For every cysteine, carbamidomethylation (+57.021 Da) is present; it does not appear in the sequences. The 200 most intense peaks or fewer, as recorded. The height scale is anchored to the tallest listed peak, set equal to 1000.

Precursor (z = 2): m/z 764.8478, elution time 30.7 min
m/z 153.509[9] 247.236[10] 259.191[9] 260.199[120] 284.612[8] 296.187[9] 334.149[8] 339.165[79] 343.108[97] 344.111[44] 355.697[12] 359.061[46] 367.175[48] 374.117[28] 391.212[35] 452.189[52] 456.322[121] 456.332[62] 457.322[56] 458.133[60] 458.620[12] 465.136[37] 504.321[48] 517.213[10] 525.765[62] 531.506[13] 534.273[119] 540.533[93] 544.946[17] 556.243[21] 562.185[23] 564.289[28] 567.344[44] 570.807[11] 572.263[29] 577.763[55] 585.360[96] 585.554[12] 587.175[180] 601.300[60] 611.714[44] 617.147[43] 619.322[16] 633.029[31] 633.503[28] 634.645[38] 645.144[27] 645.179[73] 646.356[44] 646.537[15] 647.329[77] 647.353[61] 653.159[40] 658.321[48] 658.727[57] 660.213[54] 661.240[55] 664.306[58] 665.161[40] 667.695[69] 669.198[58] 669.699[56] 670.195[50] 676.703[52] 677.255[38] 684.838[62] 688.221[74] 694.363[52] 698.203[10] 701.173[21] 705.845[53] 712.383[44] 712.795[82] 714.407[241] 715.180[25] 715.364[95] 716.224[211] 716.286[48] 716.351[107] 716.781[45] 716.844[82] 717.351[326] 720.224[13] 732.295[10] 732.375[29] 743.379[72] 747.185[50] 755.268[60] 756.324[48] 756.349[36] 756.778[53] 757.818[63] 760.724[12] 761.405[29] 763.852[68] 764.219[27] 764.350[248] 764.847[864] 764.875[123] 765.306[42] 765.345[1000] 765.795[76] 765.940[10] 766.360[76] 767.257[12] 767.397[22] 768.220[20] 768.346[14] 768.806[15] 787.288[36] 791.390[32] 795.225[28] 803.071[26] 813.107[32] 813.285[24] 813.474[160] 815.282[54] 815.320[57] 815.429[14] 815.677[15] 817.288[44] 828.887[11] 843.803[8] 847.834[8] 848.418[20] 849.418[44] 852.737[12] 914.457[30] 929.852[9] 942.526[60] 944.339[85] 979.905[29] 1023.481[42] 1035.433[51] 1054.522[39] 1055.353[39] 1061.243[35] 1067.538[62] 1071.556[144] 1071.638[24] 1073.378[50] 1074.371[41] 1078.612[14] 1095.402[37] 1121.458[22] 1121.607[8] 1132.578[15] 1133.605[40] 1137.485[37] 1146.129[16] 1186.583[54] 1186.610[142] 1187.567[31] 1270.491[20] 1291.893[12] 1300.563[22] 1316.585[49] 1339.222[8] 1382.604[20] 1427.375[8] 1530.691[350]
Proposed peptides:
1. VY[+79.9663]DEEVEEPVLK - 99%
PTMs: phosphorylation on Y2; Precursor error: +4.2 ppm; Bond coverage: 9 of 11; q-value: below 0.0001; Order taken from the database: V1-Y2, P9-V10
Fragment annotation:
  765.345 p^2 13C
  764.847 p^2
  714.407 y6
  716.224 b5
  587.175 b4
  813.474 y7
  1071.556 y9
  456.322 y4
  260.199 y2
  343.108 b2
  585.360 y5
  944.339 b7
  688.221 a5
  942.526 y8
  458.133 b3
  457.322 y4 13C
  1186.583 y10
  815.282 b6
  1073.378 b8
  756.324 p-17^2
  567.344 y5-18
  344.111 b2 13C
  1054.522 y9-17
  1055.353 b8-18
  1382.604 b11
  698.203 b5-18

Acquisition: Species sampled: Homo sapiens. The sample was digested using trypsin.